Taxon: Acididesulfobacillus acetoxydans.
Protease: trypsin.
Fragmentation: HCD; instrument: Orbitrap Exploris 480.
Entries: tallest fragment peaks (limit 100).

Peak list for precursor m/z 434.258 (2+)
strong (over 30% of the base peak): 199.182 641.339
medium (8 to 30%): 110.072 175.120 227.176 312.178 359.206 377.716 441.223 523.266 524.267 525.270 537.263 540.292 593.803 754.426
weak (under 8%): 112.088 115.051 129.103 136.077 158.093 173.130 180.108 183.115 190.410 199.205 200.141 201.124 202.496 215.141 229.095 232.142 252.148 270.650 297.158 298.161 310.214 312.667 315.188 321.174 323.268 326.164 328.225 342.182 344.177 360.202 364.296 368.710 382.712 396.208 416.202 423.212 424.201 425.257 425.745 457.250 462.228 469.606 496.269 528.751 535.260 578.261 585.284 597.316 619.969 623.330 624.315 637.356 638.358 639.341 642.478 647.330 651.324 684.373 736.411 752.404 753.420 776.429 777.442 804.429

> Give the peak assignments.
ion	m/z
y1	175.120
y2	312.178
y3	441.223
y4	540.292
y4^2	270.650
y5	641.339
y5^2	321.174
y6	754.426
y6^2	377.716
b2	227.176
b3	328.225
y1-17	158.093
y3-18	423.212
y3-17	424.201
y4-17	523.266
y5-18	623.330
y5-17	624.315
y6-18	736.411
y6-18^2	368.710
b3-18	310.214
a2	199.182
p-18^2	425.257
p-17^2	425.745
internal TV-28	173.130
internal TV-18	183.115
internal TV	201.124
internal LT	215.141
immonium H	110.072
immonium R-17	112.088

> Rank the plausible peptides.
ILTVEHR
Posterior probability: 0.99

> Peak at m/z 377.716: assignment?
The annotation at m/z 377.716 is y6^2, which stands for the last 6 residues (LTVEHR), charge 2+.